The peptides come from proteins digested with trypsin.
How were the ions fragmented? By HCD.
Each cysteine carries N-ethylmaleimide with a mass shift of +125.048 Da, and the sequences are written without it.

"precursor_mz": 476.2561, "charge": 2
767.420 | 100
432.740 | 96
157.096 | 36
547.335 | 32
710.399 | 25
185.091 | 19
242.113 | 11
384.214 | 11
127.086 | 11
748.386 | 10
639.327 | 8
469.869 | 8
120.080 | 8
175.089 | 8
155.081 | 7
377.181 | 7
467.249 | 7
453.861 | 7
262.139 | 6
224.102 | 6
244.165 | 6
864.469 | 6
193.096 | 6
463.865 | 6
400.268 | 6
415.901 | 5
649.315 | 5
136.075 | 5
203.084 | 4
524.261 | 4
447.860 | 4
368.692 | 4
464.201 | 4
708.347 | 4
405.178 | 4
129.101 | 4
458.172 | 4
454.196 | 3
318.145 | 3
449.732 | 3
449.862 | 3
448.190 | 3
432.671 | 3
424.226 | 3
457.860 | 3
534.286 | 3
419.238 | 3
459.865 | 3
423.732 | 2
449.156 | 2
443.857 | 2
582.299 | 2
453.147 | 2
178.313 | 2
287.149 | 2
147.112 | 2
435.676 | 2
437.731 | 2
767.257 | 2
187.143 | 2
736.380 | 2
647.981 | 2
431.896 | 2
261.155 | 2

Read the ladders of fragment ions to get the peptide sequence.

The precursor's neutral mass is 950.498 Da, given m/z 476.2561 and charge 2+.

With water plus a proton (19.018) as the starting point, the y ladder from the C-terminus reads:
y1 147.112: +128.094 = K
y2 244.165: +97.053 = P
y3 400.268: +156.103 = R
y4 547.335: +147.067 = F
y5 710.399: +163.064 = Y
y6 767.420: +57.021 = G
y7 864.469: +97.049 = P
Subtracting the last y ion from MH+: 87.04 = S

The b ladder begins at 1.007 (a proton) and is read from the N-terminus:
b2 185.091: +184.084 = a gap that could be P + S
b3 242.113: +57.022 = G
b4 405.178: +163.065 = Y
b6 708.347: +303.169 = a gap that could be F + R
Spacing between the final b ion and MH+ minus water: 225.15 = a gap that could be K + P

Result: SPGYFRPK, 950.497 Da (calculated).

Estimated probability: 99%
Assigned peaks:
120.080	imm F
127.086	internal PG-CO
129.101	y1-H2O
136.075	imm Y
147.112	y1
155.081	internal PG
157.096	a2
185.091	b2
224.102	b3-H2O
242.113	b3
244.165	y2
318.145	internal PGY
377.181	a4
384.214	y6²⁺
400.268	y3
405.178	b4
424.226	y7-NH3²⁺
432.740	y7²⁺
467.249	precursor-H2O²⁺
524.261	internal GYFR
547.335	y4
708.347	b6
710.399	y5
767.420	y6
864.469	y7